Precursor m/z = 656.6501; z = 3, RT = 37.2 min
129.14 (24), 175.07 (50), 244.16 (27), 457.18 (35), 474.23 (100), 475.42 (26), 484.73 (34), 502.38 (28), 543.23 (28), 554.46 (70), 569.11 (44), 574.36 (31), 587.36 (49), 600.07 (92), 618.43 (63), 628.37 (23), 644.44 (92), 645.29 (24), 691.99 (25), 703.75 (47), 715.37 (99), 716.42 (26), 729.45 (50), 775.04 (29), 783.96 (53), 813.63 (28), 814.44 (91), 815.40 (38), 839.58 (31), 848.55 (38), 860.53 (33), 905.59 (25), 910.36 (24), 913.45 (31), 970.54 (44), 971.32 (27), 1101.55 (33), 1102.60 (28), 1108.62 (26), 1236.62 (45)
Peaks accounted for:
y4 474.23
y7 715.37
y6 644.44
y8 814.44
y11^2+ 554.46
y15^2+ 783.96
y1 175.07
y5 587.36
y14^2+ 703.75
y12 1236.62
y10 970.54
y8 iso1 815.40
y16^2+ 848.55
y9^2+ 457.18
y9 913.45
y15-H2O^2+ 775.04
y4 iso1 475.42
y7 iso1 716.42
y17^2+ 905.59
y6 iso1 645.29
Shortlist:
  GTNEC[Carbamidomethyl]GIEHGVVAGLPSDR 90%
PTMs: carbamidomethylation on C5
Calculated monoisotopic mass: 1966.9167 Da
Explained intensity: 59%
Bonds covered: 14 of 18
Neutral mass: 1966.928 Da
Order taken from the database: G1-T2, G6-I7, P16-D18

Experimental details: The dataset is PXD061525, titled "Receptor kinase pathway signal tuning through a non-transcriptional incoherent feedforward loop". Species sampled: Arabidopsis thaliana. The study asks how CLE45 peptide signalling through the receptor kinase BAM3 regulates its downstream effector MAKR5 in Arabidopsis vascular development. MAKR5-GFP was immunoprecipitated from wild-type or bam3-2 backgrounds after mock or CLE45 treatment in three experiments (roots, seedlings, VISUAL-assay cotyledons). Interactors and MAKR5 phosphorylation were analysed by LC-MS/MS. Sample conditions: treatment: CLE45 peptide; material: roots; dose: 20 nM; time: 3 h treatment; extract: anti-GFP immunoprecipitate, gel lane 15-250 kDa. Enzyme used for proteolysis: trypsin. The experiment used Orbitrap Fusion as its mass spectrometer. MS2 resolution: low (0.5 m/z tolerance).